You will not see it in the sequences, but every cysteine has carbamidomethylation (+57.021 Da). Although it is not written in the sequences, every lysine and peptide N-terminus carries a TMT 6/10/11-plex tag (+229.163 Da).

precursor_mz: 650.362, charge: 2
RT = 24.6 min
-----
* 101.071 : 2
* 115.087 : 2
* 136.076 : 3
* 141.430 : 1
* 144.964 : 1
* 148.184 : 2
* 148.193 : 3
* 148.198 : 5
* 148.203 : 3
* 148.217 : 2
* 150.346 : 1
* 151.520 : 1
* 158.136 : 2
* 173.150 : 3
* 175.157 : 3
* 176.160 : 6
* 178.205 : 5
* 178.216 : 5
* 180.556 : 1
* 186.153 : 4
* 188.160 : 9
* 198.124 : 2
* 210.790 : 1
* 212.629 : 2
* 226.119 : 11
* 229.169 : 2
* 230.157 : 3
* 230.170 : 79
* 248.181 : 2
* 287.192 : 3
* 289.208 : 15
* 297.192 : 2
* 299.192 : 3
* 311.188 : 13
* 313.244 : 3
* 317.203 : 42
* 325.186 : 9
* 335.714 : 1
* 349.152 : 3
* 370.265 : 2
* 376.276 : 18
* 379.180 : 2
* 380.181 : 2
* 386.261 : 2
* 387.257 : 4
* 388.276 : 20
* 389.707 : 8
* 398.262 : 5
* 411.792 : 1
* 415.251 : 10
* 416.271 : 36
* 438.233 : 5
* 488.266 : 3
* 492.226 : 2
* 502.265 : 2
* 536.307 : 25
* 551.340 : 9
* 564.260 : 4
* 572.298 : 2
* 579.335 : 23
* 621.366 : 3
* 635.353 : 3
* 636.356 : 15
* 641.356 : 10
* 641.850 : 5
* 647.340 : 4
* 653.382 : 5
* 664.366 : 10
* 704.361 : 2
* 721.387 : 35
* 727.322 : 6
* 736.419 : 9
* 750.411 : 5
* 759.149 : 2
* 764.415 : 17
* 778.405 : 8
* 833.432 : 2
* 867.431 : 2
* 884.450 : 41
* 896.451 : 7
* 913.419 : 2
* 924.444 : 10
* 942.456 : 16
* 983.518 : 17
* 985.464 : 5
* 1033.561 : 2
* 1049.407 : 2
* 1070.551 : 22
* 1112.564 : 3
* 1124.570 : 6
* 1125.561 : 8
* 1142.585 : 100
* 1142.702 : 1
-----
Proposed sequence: SVYGQCK
Assignment confidence: near certain, 99%
Calculated mass: 1298.7059 Da; Matched intensity: 56%; Bonds covered: 6 of 6; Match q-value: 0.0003; Protein: Cystatin fetuin-B-type domain-containing protein (FETUB, A0ABI7ZI23); Residues: 152-158; Taxon: Felis catus; Order taken from the database: none
Ion assignments: 376.276 y1; 536.307 y2; 664.366 y3; 721.387 y4; 884.450 y5; 983.518 y6; 317.203 b1; 416.271 b2; 579.335 b3; 636.356 b4; 764.415 b5; 924.444 b6; 647.340 y3-17; 704.361 y4-17; 867.431 y5-17; 398.262 b2-18; 289.208 a1; 388.276 a2; 551.340 a3; 736.419 a5; 896.451 a6; 641.356 prec-18^2+; 641.850 prec-17^2+; 349.152 internal YGQ; 101.071 imm Q; 136.076 imm Y; 230.170 tag ion

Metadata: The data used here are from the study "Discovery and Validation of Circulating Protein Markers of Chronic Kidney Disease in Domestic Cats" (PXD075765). Sample origin: Felis catus. The digesting enzyme was trypsin. Spectra from Orbitrap Fusion Lumos.